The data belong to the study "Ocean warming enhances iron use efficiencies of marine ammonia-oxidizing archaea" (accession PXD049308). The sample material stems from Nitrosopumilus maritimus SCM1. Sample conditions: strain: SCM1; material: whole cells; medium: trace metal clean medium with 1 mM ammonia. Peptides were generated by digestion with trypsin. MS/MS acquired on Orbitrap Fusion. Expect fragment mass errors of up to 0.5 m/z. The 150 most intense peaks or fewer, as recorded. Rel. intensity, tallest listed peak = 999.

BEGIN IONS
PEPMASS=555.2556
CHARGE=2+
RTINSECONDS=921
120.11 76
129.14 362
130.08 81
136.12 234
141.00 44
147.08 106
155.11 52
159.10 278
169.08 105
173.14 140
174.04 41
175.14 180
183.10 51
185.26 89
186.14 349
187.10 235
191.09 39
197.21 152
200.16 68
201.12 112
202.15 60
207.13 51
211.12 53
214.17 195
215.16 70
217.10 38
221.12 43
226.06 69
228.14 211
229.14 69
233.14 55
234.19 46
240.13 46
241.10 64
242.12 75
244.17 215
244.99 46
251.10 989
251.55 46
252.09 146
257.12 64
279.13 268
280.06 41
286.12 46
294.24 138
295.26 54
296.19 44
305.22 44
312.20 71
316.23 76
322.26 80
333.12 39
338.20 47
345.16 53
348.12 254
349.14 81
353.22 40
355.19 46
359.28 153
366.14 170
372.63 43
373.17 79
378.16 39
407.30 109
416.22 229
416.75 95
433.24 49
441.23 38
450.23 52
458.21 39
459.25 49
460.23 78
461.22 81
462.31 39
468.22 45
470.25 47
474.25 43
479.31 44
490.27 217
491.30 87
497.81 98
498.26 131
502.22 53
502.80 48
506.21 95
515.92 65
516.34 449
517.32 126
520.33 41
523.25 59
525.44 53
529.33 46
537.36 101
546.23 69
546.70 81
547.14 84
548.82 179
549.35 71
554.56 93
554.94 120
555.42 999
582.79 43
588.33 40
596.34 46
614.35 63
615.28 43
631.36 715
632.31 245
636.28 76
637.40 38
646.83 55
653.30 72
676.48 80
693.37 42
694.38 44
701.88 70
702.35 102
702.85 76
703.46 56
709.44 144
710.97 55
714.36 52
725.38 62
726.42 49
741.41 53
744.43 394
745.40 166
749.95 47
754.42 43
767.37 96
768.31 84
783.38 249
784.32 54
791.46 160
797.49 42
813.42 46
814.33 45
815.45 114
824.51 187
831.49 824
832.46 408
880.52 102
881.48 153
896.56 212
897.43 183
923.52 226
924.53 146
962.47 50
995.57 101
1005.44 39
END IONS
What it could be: {"DYSIDGHFR": 0.99}
Elemental formula: C49H68N14O16
Theoretical neutral mass: 1108.4938 Da
Error: +2.6 ppm
Backbone bonds with an ion: 8 of 8
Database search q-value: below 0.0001
Taxon: Nitrosopumilus maritimus
Stretches of unproven order: none
Assignments: 120.11: F immonium, 136.12: Y immonium, 175.14: y(1), 251.10: a(2), 279.13: b(2), 305.22: y(2)-NH3, 322.26: y(2), 338.20: a(3), 348.12: b(3)-H2O, 366.14: b(3), 416.22: y(7) 2+, 459.25: y(3), 461.22: b(4)-H2O, 479.31: b(4), 497.81: y(8) 2+, 516.34: y(4), 517.32: y(4) isotope, 614.35: y(5)-NH3, 631.36: y(5), 632.31: y(5) isotope, 744.43: y(6), 745.40: y(6) isotope, 813.42: y(7)-H2O, 831.49: y(7), 832.46: y(7) isotope